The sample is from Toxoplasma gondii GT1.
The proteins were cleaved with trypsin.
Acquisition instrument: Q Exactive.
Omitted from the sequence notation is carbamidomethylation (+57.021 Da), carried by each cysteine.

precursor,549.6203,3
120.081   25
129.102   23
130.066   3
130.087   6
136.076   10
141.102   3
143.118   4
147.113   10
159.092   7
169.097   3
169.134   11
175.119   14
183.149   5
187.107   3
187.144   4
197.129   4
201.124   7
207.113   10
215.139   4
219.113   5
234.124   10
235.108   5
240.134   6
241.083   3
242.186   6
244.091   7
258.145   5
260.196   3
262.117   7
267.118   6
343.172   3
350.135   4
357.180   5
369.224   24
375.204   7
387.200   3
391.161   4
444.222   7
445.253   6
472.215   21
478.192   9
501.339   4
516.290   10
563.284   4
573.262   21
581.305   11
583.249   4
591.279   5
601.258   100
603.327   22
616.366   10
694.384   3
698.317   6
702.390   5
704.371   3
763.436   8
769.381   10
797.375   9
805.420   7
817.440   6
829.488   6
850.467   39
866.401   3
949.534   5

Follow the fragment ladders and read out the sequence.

The precursor sits at m/z 549.6203 with charge 3+, so the neutral mass is 1645.839 Da.

y series, C-terminal end first, starting from the mass of water plus a proton (19.018):
y1 147.113: +128.095 = K
y2 260.196: +113.083 = L/I
y4 501.339: +241.143 = possibly L/I + Q
y5 616.366: +115.027 = D
y6 763.436: +147.070 = F
y7 850.467: +87.031 = S
y8 949.534: +99.067 = V
Step from the final y ion to the whole peptide (MH+): 697.31 = an unassigned stretch

Starting from a proton (1.007), the b series reads from the N-terminus:
b ion 343.172: +342.165 = possibly R + W
b ion 472.215: +129.043 = E
b ion 601.258: +129.043 = E
b ion 797.375: +196.117 = possibly P + V

b 601.258 plus y 949.534 differs from the neutral mass plus two protons by 97.06 = P

These singly charged ions give only part of the sequence: <gap 342.165>EEPVSFD<gap 241.143>LK. Each L may be isoleucine.

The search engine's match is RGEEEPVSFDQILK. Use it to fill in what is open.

342.165 = RGE (calculated 342.165)
241.143 = QI (calculated 241.143)
Peptide mass: 1645.831 Da (calculated).

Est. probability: 0.99
Peak annotations: 601.258 -> b5, 850.467 -> y7, 120.081 -> F immonium, 129.102 -> y1-H2O, 573.262 -> a5, 472.215 -> b4, 169.134 -> int(PV-CO), 769.381 -> a7, 207.113 -> int(SF-CO), 147.113 -> y1, 616.366 -> y5, 478.192 -> int(SFDQ), 797.375 -> b7, 763.436 -> y6, 444.222 -> a4, 244.091 -> int(DQ), 130.087 -> y1-NH3, 242.186 -> y2-H2O, 949.534 -> y8, 235.108 -> int(SF), 501.339 -> y4, 197.129 -> int(PV), 583.249 -> b5-H2O, 350.135 -> int(SFD), 391.161 -> int(FDQ), 187.144 -> y3 2+, 187.107 -> int(VS), 260.196 -> y2, 343.172 -> b3, 169.097 -> int(VS-H2O), 866.401 -> b8-H2O